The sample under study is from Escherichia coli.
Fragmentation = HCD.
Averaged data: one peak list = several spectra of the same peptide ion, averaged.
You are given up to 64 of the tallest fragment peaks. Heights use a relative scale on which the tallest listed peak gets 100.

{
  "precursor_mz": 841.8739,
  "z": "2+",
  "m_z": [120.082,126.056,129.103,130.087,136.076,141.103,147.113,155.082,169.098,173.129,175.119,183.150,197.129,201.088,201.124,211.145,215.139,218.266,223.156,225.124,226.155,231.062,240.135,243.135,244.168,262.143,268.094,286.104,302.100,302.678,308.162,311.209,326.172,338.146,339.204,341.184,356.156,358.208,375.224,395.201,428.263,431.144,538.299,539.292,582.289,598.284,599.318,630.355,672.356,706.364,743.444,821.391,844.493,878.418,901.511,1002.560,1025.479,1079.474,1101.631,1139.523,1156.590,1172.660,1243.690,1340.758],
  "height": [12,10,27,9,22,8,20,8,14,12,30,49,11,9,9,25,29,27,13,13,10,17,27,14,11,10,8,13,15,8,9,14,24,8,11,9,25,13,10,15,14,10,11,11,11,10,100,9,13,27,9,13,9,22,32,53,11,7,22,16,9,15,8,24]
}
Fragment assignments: [(175.119, "y1"), (706.364, "y6"), (821.391, "y7"), (878.418, "y8"), (1025.479, "y9"), (1139.523, "y10"), (231.062, "b2"), (302.100, "b3"), (431.144, "b4"), (120.082, "Imm-F")]
Candidate sequences:
- DDAELNFGN(deam)GNFNVR, 0.98
Mods: deamidation on N9